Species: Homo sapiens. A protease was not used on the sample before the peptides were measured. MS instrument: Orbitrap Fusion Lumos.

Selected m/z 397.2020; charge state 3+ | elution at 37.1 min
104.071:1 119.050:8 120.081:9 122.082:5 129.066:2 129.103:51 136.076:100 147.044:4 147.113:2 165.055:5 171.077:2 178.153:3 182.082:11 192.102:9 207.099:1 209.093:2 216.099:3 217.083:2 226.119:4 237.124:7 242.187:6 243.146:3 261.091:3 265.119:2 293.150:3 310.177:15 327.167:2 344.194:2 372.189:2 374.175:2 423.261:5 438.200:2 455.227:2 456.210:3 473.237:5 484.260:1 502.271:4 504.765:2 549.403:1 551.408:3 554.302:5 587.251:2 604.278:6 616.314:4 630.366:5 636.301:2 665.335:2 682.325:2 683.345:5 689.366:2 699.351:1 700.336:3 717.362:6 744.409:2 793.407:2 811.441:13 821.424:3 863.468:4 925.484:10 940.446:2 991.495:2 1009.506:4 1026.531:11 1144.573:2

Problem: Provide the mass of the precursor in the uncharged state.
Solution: By the relation M = (m/z − 1.00728) × 3, M is 1188.584 Da.

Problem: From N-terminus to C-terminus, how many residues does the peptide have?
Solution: 9 residues in total.

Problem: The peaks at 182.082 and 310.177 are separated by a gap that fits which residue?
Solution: A difference of 128.095 is observed; it matches lysine (K), residue mass 128.095.

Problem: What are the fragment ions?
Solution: y_1 182.082, y_2 310.177, y_3 423.261, y_4 554.302, y_5 683.345, y_6 811.441, y_7 925.484, y_8 1026.531, b_2 265.119, b_5 636.301, b_8(2+) 504.765, y_2-NH3 293.150, y_5-H2O 665.335, y_8-NH3 1009.506, b_8-NH3 991.495, a_2 237.124, int TN 216.099, int LK 242.187, int NK 243.146, int EM 261.091, int TNK 344.194, int NKE 372.189, int EML 374.175, int TNKE 473.237, int KEML 502.271, immonium Y 136.076

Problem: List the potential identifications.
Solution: YTNKEMLKY (firm)

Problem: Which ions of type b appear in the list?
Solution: b2, b5 and b8.

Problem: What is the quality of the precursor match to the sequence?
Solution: Error -0.6 ppm vs. calculated m/z 397.2022.